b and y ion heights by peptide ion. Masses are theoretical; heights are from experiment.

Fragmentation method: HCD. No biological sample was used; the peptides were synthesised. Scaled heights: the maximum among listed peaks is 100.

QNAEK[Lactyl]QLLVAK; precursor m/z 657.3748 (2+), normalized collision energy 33
147.113[61] y1
218.150[100] y2
243.109[26] b2
272.197[15] y5²⁺
314.146[14] b3
317.218[62] y3
430.302[40] y4
436.284[5] y7²⁺
442.727[3] b7²⁺
443.188[7] b4
543.386[33] y5
643.305[4] b5
671.445[40] y6
771.363[7] b6
871.561[48] y7
884.447[4] b7
1000.604[25] y8
1071.641[44] y9
1185.684[10] y10

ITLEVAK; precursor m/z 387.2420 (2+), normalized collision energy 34
147.113[62] y1
215.139[100] b2
218.150[90] y2
317.218[70] y3
446.261[42] y4
559.345[54] y5
660.393[70] y6

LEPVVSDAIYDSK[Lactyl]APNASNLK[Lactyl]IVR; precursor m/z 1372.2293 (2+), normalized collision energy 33
175.119[26] y1
243.134[15] b2
340.187[10] b3
387.271[9] y3
439.255[7] b4
538.324[8] b5
587.388[9] y4
901.547[13] y7
924.504[9] b9
1183.679[100] y10
1254.716[49] y11
1454.833[16] y12
1541.865[23] y13
1656.891[19] y14
1819.955[28] y15
1933.039[9] y16

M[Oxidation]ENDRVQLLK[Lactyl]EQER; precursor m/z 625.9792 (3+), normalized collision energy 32
175.119[47] y1
277.085[15] b2
281.135[1] y4²⁺
304.162[11] y2
331.632[2] b5²⁺
381.193[12] y5²⁺
391.128[1] b3
432.220[22] y3
437.735[12] y6²⁺
445.195[17] b7²⁺
501.737[14] b8²⁺
558.306[14] y8²⁺
561.263[51] y4
662.256[2] b5
685.891[6] y10²⁺
743.405[19] y11²⁺
761.379[100] y5
800.426[52] y12²⁺
851.409[2] b13²⁺
864.947[15] y13²⁺
874.463[41] y6
889.383[26] b7
1002.467[12] b8
1115.551[7] b9
1115.605[8] y8
1214.674[2] y9

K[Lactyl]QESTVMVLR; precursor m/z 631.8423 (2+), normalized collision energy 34
175.119[12] y1
288.203[8] y2
329.182[26] b2
387.271[7] y3
458.225[10] b3
518.312[12] y4
545.257[1] b4
617.380[10] y5
718.428[13] y6
745.373[1] b6
805.460[40] y7
934.503[100] y8
1062.561[31] y9

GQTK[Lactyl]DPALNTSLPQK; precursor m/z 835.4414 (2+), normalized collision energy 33
147.113[61] y1
186.087[30] b2
287.135[13] b3
372.224[79] y3
485.308[14] y4
534.806[9] y10²⁺
673.388[9] y6
787.431[15] y7
1068.605[100] y10
1183.632[46] y11
1383.748[15] y12

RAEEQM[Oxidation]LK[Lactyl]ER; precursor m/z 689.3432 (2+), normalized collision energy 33
175.119[100] y1
228.146[6] b2
304.162[7] y2
357.188[28] b3
381.166[7] b6²⁺
486.231[27] b4
504.278[11] y3
614.289[15] b5
617.362[11] y4
761.325[15] b6
874.409[18] b7
892.456[11] y6
1021.498[8] y7
1074.525[18] b8
1203.567[26] b9
1221.578[22] y9

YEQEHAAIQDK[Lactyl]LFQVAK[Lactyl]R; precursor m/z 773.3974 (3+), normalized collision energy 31
175.119[73] y1
293.113[11] b2
344.140[16] b5²⁺
375.235[19] y2
379.659[8] b6²⁺
410.737[2] y6²⁺
415.177[2] b7²⁺
446.272[20] y3
471.719[3] b8²⁺
535.749[10] b9²⁺
545.341[37] y4
673.399[70] y5
687.273[8] b5
693.320[9] b11²⁺
745.422[4] y11²⁺
758.310[4] b6
820.468[100] y6
829.348[17] b7
933.552[42] y7
942.432[37] b8
949.510[2] y15²⁺
1070.490[10] b9
1133.668[2] y8
1185.517[6] b10
1248.695[11] y9
1385.633[5] b11